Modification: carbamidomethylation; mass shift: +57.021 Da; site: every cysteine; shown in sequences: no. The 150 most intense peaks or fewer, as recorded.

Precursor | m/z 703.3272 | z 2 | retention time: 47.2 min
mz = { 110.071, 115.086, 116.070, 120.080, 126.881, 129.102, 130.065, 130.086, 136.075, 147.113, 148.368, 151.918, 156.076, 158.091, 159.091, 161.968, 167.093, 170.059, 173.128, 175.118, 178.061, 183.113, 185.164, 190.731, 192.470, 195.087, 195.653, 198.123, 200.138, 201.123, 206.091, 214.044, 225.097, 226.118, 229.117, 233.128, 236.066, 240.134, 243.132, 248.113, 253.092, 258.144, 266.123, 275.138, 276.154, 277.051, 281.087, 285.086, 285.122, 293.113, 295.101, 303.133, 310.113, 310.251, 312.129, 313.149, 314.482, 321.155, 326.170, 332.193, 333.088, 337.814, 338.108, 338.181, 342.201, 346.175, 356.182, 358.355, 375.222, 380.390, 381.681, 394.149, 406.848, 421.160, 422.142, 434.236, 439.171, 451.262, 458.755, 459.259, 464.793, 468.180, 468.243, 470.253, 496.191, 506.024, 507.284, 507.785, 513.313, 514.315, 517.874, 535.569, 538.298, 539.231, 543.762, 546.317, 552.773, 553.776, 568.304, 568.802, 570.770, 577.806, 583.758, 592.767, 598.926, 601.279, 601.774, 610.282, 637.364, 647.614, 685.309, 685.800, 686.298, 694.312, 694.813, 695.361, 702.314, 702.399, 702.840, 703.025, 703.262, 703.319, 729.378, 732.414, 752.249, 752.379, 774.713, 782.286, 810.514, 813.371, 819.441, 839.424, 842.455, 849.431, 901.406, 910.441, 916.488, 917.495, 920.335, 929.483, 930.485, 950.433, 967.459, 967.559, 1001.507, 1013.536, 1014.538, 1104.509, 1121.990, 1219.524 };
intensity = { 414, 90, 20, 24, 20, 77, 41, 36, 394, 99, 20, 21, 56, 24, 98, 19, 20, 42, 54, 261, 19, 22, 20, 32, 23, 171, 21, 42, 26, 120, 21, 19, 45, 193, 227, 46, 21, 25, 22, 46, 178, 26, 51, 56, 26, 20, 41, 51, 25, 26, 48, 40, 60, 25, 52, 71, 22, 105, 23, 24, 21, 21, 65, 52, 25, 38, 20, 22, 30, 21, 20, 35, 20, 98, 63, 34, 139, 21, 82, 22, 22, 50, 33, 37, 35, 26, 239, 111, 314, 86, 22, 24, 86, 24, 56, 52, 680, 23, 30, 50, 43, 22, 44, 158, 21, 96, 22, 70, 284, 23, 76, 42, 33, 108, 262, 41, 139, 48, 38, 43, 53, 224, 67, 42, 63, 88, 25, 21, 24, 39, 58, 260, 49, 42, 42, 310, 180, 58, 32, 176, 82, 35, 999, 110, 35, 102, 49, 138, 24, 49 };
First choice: WDHGASDVSLYR (99%)
Modified residues: none
Matched intensity: 31%
Bond coverage: 10 of 11
From protein: Collagen alpha-1(XII) chain (COL12A1, Q99715)
Protein positions: 1675-1686
Species: Homo sapiens
Stretches of unproven order: S6-D7
Annotated peaks: 110.07 immonium H; 136.08 immonium Y; 158.09 y1-NH3; 159.09 immonium W; 175.12 y1; 266.12 HGA internal; 310.11 DHG internal; 321.16 y2-NH3; 338.18 y2; 421.16 b3-H2O; 434.24 y3-NH3; 439.17 b3; 451.26 y3; 496.19 b4; 538.30 y4; 543.76 y10-H2O²⁺; 552.77 y10²⁺; 601.28 y11-H2O²⁺; 610.28 y11²⁺; 637.36 y5; 694.31 parent-H2O²⁺; 694.81 parent-NH3²⁺; 839.42 y7

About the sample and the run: The sample was taken from Homo sapiens. Experimental condition: clinical group: histologically normal; time: adult; material: ovary; extract: basic reversed-phase peptide fractionation; method: basic reversed-phase fractionation, LTQ Orbitrap Elite; fraction: 05. Fragmentation was done with HCD.